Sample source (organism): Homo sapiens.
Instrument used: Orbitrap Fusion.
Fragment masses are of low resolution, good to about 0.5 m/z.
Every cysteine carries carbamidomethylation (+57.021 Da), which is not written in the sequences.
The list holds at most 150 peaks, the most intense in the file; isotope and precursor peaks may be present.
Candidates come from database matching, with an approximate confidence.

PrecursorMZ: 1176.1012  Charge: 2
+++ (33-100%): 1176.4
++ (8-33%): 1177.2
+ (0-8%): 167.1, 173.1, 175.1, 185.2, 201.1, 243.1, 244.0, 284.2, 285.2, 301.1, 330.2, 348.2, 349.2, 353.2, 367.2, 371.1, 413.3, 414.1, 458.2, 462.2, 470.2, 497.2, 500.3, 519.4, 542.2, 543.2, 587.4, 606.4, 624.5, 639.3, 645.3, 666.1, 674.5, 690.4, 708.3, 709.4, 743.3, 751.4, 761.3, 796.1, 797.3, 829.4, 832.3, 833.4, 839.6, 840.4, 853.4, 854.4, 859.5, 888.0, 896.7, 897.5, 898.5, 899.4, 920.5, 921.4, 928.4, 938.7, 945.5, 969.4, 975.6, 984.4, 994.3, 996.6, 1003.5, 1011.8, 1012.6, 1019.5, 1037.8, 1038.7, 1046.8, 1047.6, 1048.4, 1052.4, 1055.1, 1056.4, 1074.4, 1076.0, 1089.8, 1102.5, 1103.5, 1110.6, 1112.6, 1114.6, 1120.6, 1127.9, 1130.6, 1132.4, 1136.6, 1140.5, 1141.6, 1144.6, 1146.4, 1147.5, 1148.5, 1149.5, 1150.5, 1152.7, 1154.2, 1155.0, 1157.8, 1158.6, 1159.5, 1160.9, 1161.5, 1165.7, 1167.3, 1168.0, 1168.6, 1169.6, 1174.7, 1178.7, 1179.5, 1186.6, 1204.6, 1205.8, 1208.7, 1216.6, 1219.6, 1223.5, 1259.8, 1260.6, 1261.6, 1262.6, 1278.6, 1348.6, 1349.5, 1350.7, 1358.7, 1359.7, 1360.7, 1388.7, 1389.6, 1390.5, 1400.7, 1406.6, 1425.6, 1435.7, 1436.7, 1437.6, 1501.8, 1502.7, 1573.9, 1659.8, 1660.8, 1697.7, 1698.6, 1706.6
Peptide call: SLETENSALQLQVTER[+10.0083]EEVR[+10.0083]
Match probability: 99%
Modified residues: a heavy SILAC label on R16 and a heavy SILAC label on R20; Formula: C84[13C]12H163N21[15N]8O38; Calculated monoisotopic mass: 2350.1879 Da; Mass error: -0.0 ppm; Explained intensity: 14%; Bonds covered: 15 of 19; From protein: Lamin-B1 (LMNB1, P20700); Position in protein: 52-71; Protein's organism: Homo sapiens
Fragment assignments:
y_1-H2O 167.1
a_2 173.1
y_1 185.2
b_2 201.1
y_2 284.2
b_3 330.2
y_3 413.3
y_3 isotope 414.1
y_5-H2O 690.4
y_5 708.3
y_5 isotope 709.4
b_7-H2O 743.3
b_7 761.3
y_13²⁺ 796.1
b_8 832.3
y_14²⁺ 839.6
y_15²⁺ 896.7
y_7-H2O 920.5
y_7-H2O isotope 921.4
b_9-NH3 928.4
y_7 938.7
b_9 945.5
y_17²⁺ 1011.8
y_8-H2O 1019.5
y_8 1037.8
y_8 isotope 1038.7
b_10-NH3 1056.4
y_9-H2O 1147.5
y_9-H2O isotope 1148.5
y_9 1165.7
prec-H2O²⁺ 1167.3
prec-NH3²⁺ 1168.0
b_11-H2O 1168.6
b_11-H2O isotope 1169.6
b_11 1186.6
y_10 1278.6
y_11-H2O 1388.7
y_11-H2O isotope 1389.6
y_11 1406.6
y_12-H2O 1501.8
y_12-H2O isotope 1502.7
y_13-NH3 1573.9